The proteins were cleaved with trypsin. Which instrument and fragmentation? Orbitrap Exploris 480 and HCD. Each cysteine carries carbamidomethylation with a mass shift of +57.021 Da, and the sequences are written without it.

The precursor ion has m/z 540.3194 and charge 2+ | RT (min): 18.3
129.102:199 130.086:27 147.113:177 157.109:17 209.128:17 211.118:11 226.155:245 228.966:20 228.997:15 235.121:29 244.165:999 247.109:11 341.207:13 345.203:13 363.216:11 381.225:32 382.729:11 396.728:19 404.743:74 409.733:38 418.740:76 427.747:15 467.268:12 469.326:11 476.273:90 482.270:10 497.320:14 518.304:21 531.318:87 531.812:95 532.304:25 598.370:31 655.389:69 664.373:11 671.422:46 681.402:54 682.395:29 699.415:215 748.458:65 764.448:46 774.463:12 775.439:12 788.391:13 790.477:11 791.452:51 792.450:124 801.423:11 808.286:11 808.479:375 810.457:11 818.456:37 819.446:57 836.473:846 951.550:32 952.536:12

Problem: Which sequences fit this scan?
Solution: RLNITTHPK [99%]

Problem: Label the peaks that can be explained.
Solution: {"244.17": "y2", "836.47": "b7", "808.48": "a7", "226.16": "y2-18", "699.42": "b6", "129.10": "y1-18", "147.11": "y1", "531.81": "prec-17^2", "531.32": "prec-18^2", "418.74": "b7^2", "819.45": "b7-17", "681.40": "b6-18", "671.42": "a6", "409.73": "b7-18^2", "818.46": "b7-18", "381.23": "y3", "598.37": "b5", "682.40": "b6-17", "235.12": "int HP", "130.09": "y1-17", "497.32": "b4", "341.21": "b6-18^2", "467.27": "b8^2", "469.33": "a4", "363.22": "y3-18", "482.27": "y4"}